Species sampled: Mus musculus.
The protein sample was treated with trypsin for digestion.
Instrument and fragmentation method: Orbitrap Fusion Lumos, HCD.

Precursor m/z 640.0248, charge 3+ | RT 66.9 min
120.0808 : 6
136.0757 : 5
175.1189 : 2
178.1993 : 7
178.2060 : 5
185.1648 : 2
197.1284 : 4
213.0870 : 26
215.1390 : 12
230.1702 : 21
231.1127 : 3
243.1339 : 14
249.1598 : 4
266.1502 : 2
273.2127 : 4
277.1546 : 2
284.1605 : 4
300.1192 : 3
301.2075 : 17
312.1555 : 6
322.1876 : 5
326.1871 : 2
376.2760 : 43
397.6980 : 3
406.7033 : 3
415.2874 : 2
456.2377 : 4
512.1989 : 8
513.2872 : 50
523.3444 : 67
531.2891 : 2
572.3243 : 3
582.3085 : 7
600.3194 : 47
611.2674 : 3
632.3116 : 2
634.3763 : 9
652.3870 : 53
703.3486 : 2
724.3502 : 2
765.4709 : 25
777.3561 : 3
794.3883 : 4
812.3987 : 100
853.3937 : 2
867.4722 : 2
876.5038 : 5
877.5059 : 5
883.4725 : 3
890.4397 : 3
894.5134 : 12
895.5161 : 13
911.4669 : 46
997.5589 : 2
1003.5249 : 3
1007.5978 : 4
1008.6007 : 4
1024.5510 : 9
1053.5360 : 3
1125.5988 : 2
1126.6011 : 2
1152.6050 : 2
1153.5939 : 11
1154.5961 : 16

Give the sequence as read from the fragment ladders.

The precursor's neutral mass is 1917.053 Da, given m/z 640.0248 and charge 3+.

Take water plus a proton (19.018) as the start and read the y series from the C-terminus:
y1 376.2760: +357.2582 = K(+229.16)
y2 523.3444: +147.0684 = F
y3 652.3870: +129.0426 = E
y4 765.4709: +113.0839 = L/I
y5 894.5134: +129.0425 = E
y6 1007.5978: +113.0844 = L/I
Spacing between the final y ion and MH+: 910.46 = an unassigned stretch

b series from the N-terminal end, starting value H+ (1.007):
b1 301.2075: +300.2002 = A with the terminal +229.16
b3 513.2872: +212.0797 = tentatively D + P, order unknown
b4 600.3194: +87.0322 = S
b6 812.3987: +212.0793 = tentatively D + P, order unknown
b7 911.4669: +99.0682 = V
b8 1024.5510: +113.0841 = L/I
b9 1153.5939: +129.0429 = E

That gives [+229.1629]-A{212.0797}S{212.0793}VLELEFK[+229.1629]; these steps do not settle the rest. Read L as L or I.

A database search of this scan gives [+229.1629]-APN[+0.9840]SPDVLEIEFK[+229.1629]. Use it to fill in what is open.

PN[+0.9840] weighs 212.080, for the gap of 212.0797.
PD weighs 212.080, for the gap of 212.0793.
Calculated mass 1917.050 Da; observed 1917.053 Da.

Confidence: 0.98
Annotated peaks: {"120.08": "immonium F", "213.09": "int PN[+0.9840]", "215.14": "int LE-CO", "230.17": "intact tag", "243.13": "int LE", "273.21": "a1", "300.12": "int PN[+0.9840]S", "301.21": "b1", "312.16": "int PDV", "376.28": "y1", "512.20": "int PN[+0.9840]SPD", "513.29": "b3", "523.34": "y2", "572.32": "a4", "582.31": "b4-H2O", "600.32": "b4", "611.27": "int PN[+0.9840]SPDV", "634.38": "y3-H2O", "652.39": "y3", "765.47": "y4", "794.39": "b6-H2O", "812.40": "b6", "876.50": "y5-H2O", "877.51": "y5-H2O M+1", "883.47": "a7", "894.51": "y5", "895.52": "y5 M+1", "911.47": "b7", "1007.60": "y6", "1008.60": "y6 M+1", "1024.55": "b8", "1125.60": "a9", "1126.60": "a9 M+1", "1153.59": "b9"}